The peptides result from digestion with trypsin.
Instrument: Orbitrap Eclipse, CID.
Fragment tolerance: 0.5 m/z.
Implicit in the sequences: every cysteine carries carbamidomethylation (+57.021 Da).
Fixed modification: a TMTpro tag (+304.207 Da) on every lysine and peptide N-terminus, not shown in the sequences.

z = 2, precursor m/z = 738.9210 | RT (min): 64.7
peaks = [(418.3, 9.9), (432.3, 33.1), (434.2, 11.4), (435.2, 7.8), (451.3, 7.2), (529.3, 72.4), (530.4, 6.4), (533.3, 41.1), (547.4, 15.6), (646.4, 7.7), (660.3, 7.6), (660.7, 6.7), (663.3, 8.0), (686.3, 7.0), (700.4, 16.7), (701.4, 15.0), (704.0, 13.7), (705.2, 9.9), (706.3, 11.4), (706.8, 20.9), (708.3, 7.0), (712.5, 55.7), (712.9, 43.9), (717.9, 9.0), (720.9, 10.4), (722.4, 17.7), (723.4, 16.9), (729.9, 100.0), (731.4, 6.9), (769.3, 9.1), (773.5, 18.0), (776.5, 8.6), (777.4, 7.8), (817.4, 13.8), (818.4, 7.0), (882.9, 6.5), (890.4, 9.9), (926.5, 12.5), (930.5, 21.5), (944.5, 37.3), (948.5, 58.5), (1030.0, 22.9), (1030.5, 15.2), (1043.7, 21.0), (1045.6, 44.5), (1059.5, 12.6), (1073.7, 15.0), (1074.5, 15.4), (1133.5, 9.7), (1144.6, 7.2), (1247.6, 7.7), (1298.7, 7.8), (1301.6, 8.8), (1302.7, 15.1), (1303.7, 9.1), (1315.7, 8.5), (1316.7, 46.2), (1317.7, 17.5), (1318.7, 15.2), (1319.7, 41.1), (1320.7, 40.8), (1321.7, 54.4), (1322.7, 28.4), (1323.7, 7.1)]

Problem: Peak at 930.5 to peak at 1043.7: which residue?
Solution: Gap of 113.2 observed, consistent with residue mass 113.1 for leucine or isoleucine (L/I).

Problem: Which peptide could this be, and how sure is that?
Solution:
1. ELLAQADVASR	firm

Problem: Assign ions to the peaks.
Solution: precursor-18^2 = 729.9; b_2-18 = 529.3; b_7 = 1045.6; y_4 = 432.3; y_9 = 930.5; y_10 = 1043.7; b_2 or y_5 = 547.4; b_10 = 1302.7; y_8 = 817.4; b_1 = 434.2; b_10 M+1 = 1303.7; b_8 = 1144.6; y_8 M+1 = 818.4; b_4 = 731.4; b_2-18 M+1 = 530.4

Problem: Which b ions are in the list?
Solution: b1, b4, b7, b8 and b10.

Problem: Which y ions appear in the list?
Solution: y4, y8, y9 and y10.

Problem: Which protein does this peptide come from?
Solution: Alanine-rich protein (KY5_1831c, A0A291Q559), residues 10 to 20.